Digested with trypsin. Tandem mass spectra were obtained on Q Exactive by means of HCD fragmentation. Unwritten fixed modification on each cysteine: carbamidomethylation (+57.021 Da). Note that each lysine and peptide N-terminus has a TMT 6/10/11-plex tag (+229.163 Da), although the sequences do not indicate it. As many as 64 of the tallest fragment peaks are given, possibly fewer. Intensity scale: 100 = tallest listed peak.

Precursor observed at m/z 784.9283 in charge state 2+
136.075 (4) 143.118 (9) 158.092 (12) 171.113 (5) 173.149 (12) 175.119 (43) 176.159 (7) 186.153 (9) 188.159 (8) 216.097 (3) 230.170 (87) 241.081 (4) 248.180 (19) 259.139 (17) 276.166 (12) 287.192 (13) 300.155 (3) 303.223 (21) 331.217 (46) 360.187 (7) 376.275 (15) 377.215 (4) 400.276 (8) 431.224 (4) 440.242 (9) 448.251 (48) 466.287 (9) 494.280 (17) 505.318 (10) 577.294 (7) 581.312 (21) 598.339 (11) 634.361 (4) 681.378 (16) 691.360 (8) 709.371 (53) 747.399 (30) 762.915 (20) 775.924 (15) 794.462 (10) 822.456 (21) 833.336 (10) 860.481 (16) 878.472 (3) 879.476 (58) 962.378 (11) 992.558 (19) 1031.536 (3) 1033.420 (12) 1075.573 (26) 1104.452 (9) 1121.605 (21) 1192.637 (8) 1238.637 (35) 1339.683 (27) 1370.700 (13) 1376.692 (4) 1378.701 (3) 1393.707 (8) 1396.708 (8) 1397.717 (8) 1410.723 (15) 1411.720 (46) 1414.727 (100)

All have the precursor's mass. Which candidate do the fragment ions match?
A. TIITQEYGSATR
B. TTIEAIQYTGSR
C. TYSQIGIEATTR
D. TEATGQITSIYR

Result: C, TYSQIGIEATTR. Matched b and y ion counts: 4 for A, 3 for B, 18 for C and 3 for D.

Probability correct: 0.99
Assignments: 136.075 immonium Y, 143.118 int. IG-CO, 158.092 y1-NH3, 171.113 int. IG, 175.119 y1, 216.097 int. SQ, 230.170 cleaved tag, 259.139 y2-NH3, 276.166 y2, 300.155 int. GIE, 303.223 a1, 331.217 b1, 360.187 y3-NH3, 377.215 y3, 431.224 y4-NH3, 448.251 y4, 466.287 a2, 494.280 b2, 577.294 y5, 581.312 b3, 681.378 a4, 691.360 b4-H2O, 709.371 b4, 747.399 y7, 775.924 precursor-H2O 2+, 794.462 a5, 822.456 b5, 860.481 y8, 879.476 b6, 992.558 b7, 1075.573 y10, 1121.605 b8, 1192.637 b9, 1238.637 y11